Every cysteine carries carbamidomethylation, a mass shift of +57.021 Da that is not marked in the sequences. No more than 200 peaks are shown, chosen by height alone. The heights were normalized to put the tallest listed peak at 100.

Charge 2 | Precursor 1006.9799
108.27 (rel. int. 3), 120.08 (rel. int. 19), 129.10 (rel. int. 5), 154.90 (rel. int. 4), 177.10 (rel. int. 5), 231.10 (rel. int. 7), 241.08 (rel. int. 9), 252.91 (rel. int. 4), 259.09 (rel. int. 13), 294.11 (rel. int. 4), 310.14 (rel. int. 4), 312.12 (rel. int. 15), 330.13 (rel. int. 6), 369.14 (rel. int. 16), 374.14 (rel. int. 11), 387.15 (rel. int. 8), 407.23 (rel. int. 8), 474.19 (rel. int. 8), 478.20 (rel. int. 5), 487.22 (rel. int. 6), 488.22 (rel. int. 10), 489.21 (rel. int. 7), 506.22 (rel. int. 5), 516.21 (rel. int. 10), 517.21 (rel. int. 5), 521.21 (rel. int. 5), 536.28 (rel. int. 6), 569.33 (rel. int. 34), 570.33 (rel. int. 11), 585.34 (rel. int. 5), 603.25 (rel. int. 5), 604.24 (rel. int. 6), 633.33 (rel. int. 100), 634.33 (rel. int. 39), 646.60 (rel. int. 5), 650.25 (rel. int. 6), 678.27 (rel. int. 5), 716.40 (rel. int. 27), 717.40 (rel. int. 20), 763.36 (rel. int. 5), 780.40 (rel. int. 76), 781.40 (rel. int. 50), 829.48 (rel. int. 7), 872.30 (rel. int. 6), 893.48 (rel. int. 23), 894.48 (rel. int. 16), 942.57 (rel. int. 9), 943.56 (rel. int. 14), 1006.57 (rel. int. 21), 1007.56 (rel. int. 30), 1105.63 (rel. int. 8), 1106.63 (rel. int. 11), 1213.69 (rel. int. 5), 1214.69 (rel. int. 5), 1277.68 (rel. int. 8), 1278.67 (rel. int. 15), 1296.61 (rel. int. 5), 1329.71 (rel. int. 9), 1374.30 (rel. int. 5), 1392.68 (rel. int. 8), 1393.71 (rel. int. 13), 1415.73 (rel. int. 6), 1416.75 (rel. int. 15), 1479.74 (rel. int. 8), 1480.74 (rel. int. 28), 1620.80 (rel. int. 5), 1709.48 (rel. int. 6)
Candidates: {"EEAGFSDGDVLIFPEM[+15.9949]IK": "very high"}
PTMs: oxidation on M16
Elemental formula: C90H137N19O31S
Monoisotopic mass: 2011.9449 Da
Intensity explained: 68%
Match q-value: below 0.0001
Protein's organism: Pisum sativum
Annotation: 407.23 y3, 536.28 y4, 633.33 y5, 780.40 y6, 893.48 y7, 1105.63 y9, 1277.68 y11, 1479.74 y13, 259.09 b2, 330.13 b3, 387.15 b4, 129.10 y1-H2O, 569.33 y5-CH4SO, 716.40 y6-CH4SO, 763.36 y6-NH3, 829.48 y7-CH4SO, 942.57 y8-CH4SO, 1213.69 y11-CH4SO, 241.08 b2-H2O, 312.12 b3-H2O, 369.14 b4-H2O, 516.21 b5-H2O, 603.25 b6-H2O, 231.10 a2, 374.14 PEM[+15.9949] internal, 487.22 PEM[+15.9949]I internal, 521.21 FPEM[+15.9949] internal, 120.08 imm(F), 517.21 b5-H2O isotope, 570.33 y5-CH4SO isotope, 634.33 y5 isotope, 717.40 y6-CH4SO isotope, 781.40 y6 isotope, 894.48 y7 isotope, 1214.69 y11-CH4SO isotope

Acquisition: The biological source of the sample is Lathyrus oleraceus. Experimental condition: material: chloroplast membrane fraction; extract: sucrose gradient membrane fraction, in-gel tryptic digest. Proteolysis was carried out with trypsin. Source instrument: Orbitrap Eclipse.